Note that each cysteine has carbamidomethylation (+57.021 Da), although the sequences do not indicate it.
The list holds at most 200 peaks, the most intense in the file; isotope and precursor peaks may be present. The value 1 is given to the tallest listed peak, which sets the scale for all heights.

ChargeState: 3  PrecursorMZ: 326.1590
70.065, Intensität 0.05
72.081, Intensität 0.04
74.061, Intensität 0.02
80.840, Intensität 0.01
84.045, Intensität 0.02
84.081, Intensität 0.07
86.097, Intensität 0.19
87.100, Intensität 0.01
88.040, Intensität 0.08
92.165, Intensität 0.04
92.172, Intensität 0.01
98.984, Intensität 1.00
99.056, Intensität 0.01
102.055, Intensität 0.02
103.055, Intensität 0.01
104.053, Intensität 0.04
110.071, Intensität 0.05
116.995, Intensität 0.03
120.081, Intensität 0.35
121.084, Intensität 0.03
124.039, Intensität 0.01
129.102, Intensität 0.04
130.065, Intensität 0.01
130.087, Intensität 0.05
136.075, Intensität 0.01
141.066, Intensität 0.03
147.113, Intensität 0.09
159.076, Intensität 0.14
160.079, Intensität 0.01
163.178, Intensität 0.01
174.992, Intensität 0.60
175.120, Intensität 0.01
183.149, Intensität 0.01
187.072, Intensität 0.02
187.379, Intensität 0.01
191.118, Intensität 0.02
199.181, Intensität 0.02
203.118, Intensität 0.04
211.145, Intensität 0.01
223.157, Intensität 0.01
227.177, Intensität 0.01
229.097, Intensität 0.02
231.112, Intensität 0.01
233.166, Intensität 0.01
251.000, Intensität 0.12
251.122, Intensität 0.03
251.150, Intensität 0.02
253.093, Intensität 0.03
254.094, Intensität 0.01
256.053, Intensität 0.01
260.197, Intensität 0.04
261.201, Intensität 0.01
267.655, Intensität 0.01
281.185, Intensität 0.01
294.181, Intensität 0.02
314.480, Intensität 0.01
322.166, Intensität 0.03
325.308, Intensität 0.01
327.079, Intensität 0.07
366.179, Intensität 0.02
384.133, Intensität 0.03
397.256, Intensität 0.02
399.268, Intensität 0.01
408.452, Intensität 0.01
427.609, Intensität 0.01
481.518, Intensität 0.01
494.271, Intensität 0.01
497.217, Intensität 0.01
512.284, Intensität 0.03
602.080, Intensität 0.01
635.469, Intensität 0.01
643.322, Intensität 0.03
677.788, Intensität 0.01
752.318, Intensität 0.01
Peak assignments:
mz,ion
120.081,imm F
86.097,imm L/I
159.076,a2
147.113,y1
88.040,a1
84.081,imm K-NH3
110.071,imm H
130.087,y1-NH3
129.102,y1-H2O
104.053,imm M
260.197,y2
121.084,imm F iso1
322.166,y5^2
512.284,y4
384.133,internal MDH
643.322,y5
366.179,internal DHL
397.256,y3
187.072,b2
74.061,y1^2
87.100,imm L/I iso1
494.271,y4-H2O
261.201,y2 iso1
497.217,internal MDHL
160.079,a2 iso1
Best match: DAFMDHLK
Conf.: 99%
Other possibilities: none in contention
Formula: C43H65N11O13S | Precursor error: +6.9 ppm | Cleavages seen: 6 of 7 | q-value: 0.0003 | Source protein: SRC kinase signaling inhibitor 1 (Srcin1, Q9QWI6) | Precursor neutral mass: 975.455 Da

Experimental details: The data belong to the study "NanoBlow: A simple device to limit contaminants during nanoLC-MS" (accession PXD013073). This one is from Mus musculus. The sample: material: brain tryptic digest; dose: 100 ng peptide injected. Protein digestion was performed with trypsin. Tandem mass spectra were obtained on Q Exactive by means of HCD fragmentation.